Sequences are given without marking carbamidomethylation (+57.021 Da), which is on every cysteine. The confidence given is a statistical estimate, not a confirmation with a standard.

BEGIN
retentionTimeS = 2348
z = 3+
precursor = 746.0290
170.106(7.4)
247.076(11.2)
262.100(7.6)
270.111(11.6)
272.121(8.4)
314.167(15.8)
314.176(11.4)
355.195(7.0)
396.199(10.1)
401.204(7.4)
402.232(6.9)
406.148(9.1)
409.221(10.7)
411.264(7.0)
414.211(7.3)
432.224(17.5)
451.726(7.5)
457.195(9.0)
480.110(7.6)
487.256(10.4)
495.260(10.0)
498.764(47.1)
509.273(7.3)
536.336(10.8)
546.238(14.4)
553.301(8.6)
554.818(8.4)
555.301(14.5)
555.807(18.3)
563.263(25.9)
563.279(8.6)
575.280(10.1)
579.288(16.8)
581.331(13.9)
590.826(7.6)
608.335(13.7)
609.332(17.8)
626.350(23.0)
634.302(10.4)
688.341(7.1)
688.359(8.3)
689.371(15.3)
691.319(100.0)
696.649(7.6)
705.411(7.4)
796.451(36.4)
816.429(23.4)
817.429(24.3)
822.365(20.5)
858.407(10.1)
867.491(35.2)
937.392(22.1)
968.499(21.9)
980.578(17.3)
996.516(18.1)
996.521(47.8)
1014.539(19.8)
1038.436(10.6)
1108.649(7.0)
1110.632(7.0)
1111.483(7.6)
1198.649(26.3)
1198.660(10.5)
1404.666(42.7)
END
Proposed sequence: IPSAVGYQPTLATDMGAMQER (confident, 99%)
Monoisotopic mass: 2235.0664 Da
Mass error: -0.5 ppm
Backbone bonds with an ion: 10 of 20
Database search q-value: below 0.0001
Source protein: ATP synthase subunit beta (atpD, Q57B88)
Position in protein: 318-338
Measured neutral mass: 2235.065 Da
Order not fixed by the main ion series: I1-Y7, P9-T10, L11-A12, Q19-R21
Annotation: 432.224 y3 | 563.263 y4 | 634.302 y5 | 691.319 y6 | 822.365 y7 | 937.392 y8 | 1038.436 y9 | 688.359 b7 | 816.429 b8 | 1014.539 b10 | 1198.649 b12 | 414.211 y3-H2O | 546.238 y4-NH3 | 996.516 b10-H2O | 401.204 int. LATD | 817.429 b8 isotope
Apparently also in the isolation window: ELAAQIAPLVGADPK, charge 2, m/z 746.92; its peaks: 487.256 y5 | 626.350 b6 | 980.578 y10 | 1108.649 y11

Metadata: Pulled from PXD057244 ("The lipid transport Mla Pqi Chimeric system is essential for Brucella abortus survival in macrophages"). The biological source of the sample is Brucella abortus. The protease here was trypsin. Tandem mass spectra were obtained on timsTOF Pro.